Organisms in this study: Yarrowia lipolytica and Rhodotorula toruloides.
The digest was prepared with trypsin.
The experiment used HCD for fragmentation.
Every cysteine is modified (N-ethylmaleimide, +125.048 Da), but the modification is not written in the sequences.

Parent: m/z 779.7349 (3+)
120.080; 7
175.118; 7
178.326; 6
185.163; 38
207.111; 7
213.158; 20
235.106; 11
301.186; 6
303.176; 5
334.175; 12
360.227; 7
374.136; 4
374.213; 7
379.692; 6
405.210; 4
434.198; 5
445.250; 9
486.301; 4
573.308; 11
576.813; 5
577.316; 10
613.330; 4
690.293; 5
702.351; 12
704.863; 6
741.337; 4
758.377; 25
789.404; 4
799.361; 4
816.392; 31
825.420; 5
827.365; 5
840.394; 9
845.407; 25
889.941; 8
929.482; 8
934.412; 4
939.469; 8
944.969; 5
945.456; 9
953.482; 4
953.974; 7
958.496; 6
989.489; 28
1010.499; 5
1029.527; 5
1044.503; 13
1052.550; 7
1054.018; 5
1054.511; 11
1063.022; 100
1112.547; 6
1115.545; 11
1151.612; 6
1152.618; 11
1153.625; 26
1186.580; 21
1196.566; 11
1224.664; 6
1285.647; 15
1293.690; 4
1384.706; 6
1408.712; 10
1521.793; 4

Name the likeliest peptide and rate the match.
LVFAQEGAHVVAADINEQAAQR, 0.99

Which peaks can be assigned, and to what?
- y1, 175.118
- y2, 303.176
- y3, 374.213
- y4, 445.250
- y5, 573.308
- y6, 702.351
- y7, 816.392
- y8, 929.482
- y9, 1044.503
- y10, 1115.545
- y11, 1186.580
- y12, 1285.647
- y13, 1384.706
- y16 2+, 825.420
- y17 2+, 889.941
- y18 2+, 953.974
- y19 2+, 989.489
- y20 2+, 1063.022
- y21 2+, 1112.547
- b2, 213.158
- b3, 360.227
- b9, 953.482
- b10, 1052.550
- b11, 1151.612
- b13, 1293.690
- b14, 1408.712
- b14 2+, 704.863
- b15, 1521.793
- y7-NH3, 799.361
- y18-H2O 2+, 944.969
- y18-NH3 2+, 945.456
- y20-H2O 2+, 1054.018
- y20-NH3 2+, 1054.511
- a2, 185.163
- immonium F, 120.080

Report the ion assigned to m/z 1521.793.
The ion b15 accounts for m/z 1521.793: the first 15 residues (LVFAQEGAHVVAADI), charge 1+.